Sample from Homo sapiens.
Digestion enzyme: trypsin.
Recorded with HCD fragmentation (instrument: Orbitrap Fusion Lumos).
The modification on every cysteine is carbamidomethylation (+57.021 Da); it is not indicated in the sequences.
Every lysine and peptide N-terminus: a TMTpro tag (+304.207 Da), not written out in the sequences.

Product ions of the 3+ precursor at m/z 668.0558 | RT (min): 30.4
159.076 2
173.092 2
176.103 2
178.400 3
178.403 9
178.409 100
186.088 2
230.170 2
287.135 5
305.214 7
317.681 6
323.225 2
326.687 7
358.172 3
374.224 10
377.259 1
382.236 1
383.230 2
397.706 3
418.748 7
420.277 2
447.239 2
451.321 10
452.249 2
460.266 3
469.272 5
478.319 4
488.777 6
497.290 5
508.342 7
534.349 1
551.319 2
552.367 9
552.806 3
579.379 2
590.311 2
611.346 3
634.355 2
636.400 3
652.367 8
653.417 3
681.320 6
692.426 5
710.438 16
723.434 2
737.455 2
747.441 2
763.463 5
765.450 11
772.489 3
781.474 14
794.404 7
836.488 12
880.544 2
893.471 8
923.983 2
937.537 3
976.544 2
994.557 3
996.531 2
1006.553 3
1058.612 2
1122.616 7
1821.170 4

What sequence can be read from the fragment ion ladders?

Neutral precursor mass: 2001.146 Da, from m/z 668.0558 at charge 3+.

y ions read from the C-terminal end; the starting point is water plus a proton (19.018):
y1 451.321: +432.303 = K(+304.21)
y2 552.367: +101.046 = T
y3 653.417: +101.050 = T
y4 710.438: +57.021 = G
y5 781.474: +71.036 = A
y6 880.544: +99.070 = V
Going from the last y ion to the whole peptide (MH+): 1121.61 = an unresolved gap

b series read N-terminus first; origin at a proton (1.007):
b1 452.249: +451.242 = M(+15.99) with the terminal +304.21
b2 551.319: +99.070 = V
b3 652.367: +101.048 = T
b4 765.450: +113.083 = L/I
b5 836.488: +71.038 = A
b6 937.537: +101.049 = T
b7 994.557: +57.020 = G
b8 1122.616: +128.059 = Q

The matched sequence, M(+15.99)VTIATGQVAGTTK, has a theoretical mass of 2001.143 Da. Telling L from I takes more than these masses.

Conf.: very high
Ions assigned:
451.321  y1
552.367  y2
653.417  y3
710.438  y4
781.474  y5
880.544  y6
452.249  b1
551.319  b2
652.367  b3
765.450  b4
836.488  b5
937.537  b6
994.557  b7
1122.616  b8
692.426  y4-18
763.463  y5-18
382.236  y5-18^2
634.355  b3-18
747.441  b4-18
772.489  b5-64
976.544  b7-18
1058.612  b8-64
737.455  a4
287.135  internal TGQ
358.172  internal ATGQ
305.214  whole tag